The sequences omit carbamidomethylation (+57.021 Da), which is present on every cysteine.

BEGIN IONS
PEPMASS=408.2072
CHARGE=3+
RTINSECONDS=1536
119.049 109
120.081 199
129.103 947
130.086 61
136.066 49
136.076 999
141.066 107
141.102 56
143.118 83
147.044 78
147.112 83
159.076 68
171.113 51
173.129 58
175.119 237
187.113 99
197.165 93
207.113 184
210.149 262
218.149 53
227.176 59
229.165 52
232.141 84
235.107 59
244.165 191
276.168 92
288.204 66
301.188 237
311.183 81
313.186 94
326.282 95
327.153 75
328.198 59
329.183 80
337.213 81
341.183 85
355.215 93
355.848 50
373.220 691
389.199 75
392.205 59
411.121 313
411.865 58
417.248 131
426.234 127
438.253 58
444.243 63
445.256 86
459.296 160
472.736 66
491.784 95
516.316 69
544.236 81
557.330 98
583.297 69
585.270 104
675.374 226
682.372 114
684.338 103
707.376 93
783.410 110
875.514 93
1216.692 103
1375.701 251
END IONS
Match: KDGQDYVEIR - 0.99
Modified residues: none
Molecular formula: C52H83N15O19
Matched intensity: 18%
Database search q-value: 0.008
Protein: Large ribosomal subunit protein uL6 (RPL9B, Q5AEN2)
Protein positions: 106-115
Measured neutral mass: 1221.600 Da
Peaks accounted for:
imm(Y): 136.08
y1: 175.12
y2: 288.20
y3: 417.25
y4: 516.32
b5: 544.24

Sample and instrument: Source organism: Candida albicans. Sample details: strain: T0; genotype: wild type; material: cells; medium: YPD; time: exponential phase (OD 1.0-1.5). Cleavage enzyme: trypsin. The mass spectrometer used for acquisition was Q Exactive.